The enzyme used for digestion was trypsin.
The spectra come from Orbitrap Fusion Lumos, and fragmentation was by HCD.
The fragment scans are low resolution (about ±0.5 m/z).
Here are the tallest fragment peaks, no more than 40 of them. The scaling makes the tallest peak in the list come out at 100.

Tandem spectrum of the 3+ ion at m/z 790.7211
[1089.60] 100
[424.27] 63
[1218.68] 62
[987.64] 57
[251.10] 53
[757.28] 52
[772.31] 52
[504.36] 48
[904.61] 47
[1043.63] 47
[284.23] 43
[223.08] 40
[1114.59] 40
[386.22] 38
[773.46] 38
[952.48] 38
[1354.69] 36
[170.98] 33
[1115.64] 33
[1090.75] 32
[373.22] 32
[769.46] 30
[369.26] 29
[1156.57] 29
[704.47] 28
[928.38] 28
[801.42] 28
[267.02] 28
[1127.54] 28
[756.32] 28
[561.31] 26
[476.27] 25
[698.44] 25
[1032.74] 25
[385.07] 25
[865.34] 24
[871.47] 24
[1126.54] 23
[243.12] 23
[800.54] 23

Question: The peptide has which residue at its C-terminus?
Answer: Lysine (K)

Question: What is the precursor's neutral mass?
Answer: In daltons, 2369.141, from (m/z − 1.00728) × 3.

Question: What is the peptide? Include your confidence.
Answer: VALIASSEGGMDIEEVAHSTPEK [firm]

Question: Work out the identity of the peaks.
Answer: 284.23 [b3], 369.26 [a4], 373.22 [y3], 561.31 [y5], 698.44 [y6], 769.46 [y7], 772.31 [y14++], 800.54 [y15++], 801.42 [b16++], 865.34 [y16++], 987.64 [y19++], 1126.54 [y10], 1354.69 [y12]

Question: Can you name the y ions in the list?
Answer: y3, y5, y6, y7, y10, y12, y14, y15, y16 and y19.

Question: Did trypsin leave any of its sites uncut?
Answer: Zero missed sites.

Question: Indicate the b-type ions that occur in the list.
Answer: b3 and b16.

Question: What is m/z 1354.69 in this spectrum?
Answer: m/z 1354.69 is due to y12, that is, the last 12 residues (DIEEVAHSTPEK), charge 1+.